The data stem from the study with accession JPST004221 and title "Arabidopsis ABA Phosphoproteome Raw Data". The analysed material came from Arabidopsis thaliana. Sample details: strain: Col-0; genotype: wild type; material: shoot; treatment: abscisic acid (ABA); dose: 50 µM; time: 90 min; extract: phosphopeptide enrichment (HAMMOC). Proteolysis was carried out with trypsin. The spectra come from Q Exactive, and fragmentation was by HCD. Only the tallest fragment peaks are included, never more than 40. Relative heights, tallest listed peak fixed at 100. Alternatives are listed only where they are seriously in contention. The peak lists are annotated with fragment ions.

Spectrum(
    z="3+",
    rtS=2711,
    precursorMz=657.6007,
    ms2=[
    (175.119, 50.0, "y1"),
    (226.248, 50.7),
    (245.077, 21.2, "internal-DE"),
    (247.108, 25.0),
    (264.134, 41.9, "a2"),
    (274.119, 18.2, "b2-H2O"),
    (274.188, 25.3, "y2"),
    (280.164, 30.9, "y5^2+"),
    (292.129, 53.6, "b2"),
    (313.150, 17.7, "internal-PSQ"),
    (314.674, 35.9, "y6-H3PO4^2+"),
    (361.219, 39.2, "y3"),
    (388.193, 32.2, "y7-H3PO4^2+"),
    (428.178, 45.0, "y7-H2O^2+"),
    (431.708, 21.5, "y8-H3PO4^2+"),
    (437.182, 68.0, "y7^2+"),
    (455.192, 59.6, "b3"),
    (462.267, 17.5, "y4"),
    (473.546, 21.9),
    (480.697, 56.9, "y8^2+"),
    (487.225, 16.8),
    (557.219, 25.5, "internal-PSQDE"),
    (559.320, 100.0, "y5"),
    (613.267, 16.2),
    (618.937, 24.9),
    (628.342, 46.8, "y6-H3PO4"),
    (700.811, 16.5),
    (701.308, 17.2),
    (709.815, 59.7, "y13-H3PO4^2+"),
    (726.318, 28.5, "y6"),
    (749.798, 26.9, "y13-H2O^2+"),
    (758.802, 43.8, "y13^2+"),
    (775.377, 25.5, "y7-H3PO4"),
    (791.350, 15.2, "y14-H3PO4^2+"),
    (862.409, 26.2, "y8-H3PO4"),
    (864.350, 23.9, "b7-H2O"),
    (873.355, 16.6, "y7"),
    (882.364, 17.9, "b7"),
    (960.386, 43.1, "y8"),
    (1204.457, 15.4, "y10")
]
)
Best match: QYYPSQDESM[+15.9949]S[+79.9663]PTSVR
Confidence: 99%
Theoretical neutral mass: 1969.7765 Da
Error: +1.9 ppm
Matched intensity: 86%
Observed mass: 1969.780 Da
Residues the ladder does not order: Q1-Y2, P4-Q6